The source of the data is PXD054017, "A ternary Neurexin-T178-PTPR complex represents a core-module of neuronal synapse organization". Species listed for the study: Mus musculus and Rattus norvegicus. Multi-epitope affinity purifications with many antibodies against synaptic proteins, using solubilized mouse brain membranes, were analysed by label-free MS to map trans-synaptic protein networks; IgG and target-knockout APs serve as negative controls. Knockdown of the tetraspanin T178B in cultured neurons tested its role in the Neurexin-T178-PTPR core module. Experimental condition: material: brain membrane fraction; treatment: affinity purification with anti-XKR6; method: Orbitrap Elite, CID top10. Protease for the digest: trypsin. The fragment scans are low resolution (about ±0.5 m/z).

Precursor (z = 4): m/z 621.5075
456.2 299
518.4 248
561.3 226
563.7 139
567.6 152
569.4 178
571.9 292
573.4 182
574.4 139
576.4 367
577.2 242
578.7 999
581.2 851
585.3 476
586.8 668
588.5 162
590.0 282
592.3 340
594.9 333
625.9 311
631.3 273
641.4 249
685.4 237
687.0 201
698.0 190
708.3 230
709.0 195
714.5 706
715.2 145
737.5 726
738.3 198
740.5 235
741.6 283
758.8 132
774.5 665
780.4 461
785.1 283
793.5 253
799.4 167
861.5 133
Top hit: SGQSSYGQ(-nh3)HSSGSSQSSGYGQHGSR
How sure: weak, 45%
Alternatives: SGQ(-nh3)SSYGQHSSGSSQSSGYGQHGSR, very weak, 20%; SGQSSYGQHSSGSSQ(-nh3)SSGYGQHGSR, very weak, 5%
Peak annotations (best match):
456.2 299 y4
518.4 248 ?
561.3 226 ?
563.7 139 ?
567.6 152 ?
569.4 178 ?
571.9 292 ?
573.4 182 ?
574.4 139 ?
576.4 367 ?
577.2 242 ?
578.7 999 ?
581.2 851 ?
585.3 476 ?
586.8 668 ?
588.5 162 ?
590.0 282 ?
592.3 340 ?
594.9 333 ?
625.9 311 y12^2
631.3 273 ?
641.4 249 y6
685.4 237 ?
687.0 201 ?
698.0 190 y14^2
708.3 230 ?
709.0 195 ?
714.5 706 ?
715.2 145 ?
737.5 726 ?
738.3 198 ?
740.5 235 ?
741.6 283 y15^2 or b23^3
758.8 132 ?
774.5 665 ?
780.4 461 y23^3
785.1 283 y16^2
793.5 253 ?
799.4 167 ?
861.5 133 y8